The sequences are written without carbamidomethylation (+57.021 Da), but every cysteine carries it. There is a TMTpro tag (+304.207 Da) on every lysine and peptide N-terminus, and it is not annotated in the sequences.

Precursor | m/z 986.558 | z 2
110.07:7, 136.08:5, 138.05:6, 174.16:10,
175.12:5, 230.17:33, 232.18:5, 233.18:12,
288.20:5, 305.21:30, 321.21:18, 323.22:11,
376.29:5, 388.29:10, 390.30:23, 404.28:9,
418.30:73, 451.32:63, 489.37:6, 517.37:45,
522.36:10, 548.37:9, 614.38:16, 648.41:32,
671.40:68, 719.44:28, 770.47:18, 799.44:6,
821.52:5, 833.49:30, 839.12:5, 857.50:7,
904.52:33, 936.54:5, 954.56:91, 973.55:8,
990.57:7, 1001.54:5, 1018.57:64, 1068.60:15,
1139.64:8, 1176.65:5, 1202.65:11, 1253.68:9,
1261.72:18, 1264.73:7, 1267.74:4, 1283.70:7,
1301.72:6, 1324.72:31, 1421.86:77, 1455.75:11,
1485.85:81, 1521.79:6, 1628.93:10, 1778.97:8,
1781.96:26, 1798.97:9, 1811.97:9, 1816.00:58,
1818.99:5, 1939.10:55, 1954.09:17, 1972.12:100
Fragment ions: [(451.32, "y1"), (614.38, "y2"), (671.40, "y3"), (770.47, "y4"), (857.50, "y5"), (954.56, "y6"), (1068.60, "y7"), (1139.64, "y8"), (1253.68, "y9"), (1324.72, "y10"), (1455.75, "y11"), (418.30, "b1"), (517.37, "b2"), (648.41, "b3"), (719.44, "b4"), (833.49, "b5"), (904.52, "b6"), (1018.57, "b7"), (1202.65, "b9"), (1301.72, "b10"), (1521.79, "b12"), (936.54, "y6-H2O"), (1001.54, "b7-NH3"), (1283.70, "b10-H2O"), (390.30, "a1"), (489.37, "a2"), (990.57, "a7"), (1972.12, "precursor"), (136.08, "Y immonium"), (305.21, "cleaved tag")]
Hits:
  LVMANANPSVGYK - 99%
PTMs: only the fixed ones
Formula: C76[13C]14H148N18[15N]4O24S
Calculated monoisotopic mass: 1971.1109 Da
Taxon: Python bivittatus
Termini: one end was not made by the enzyme

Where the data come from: Sampled organism(s): Python bivittatus. The sample: material: heart ventricle tissue; mixed: pooled feeding timepoints (TMT multiplex). The peptides result from digestion with trypsin. MS used: Q Exactive HF-X. The peak lists were processed by MaxQuant, which moves fragments of known charge to their 1+ m/z.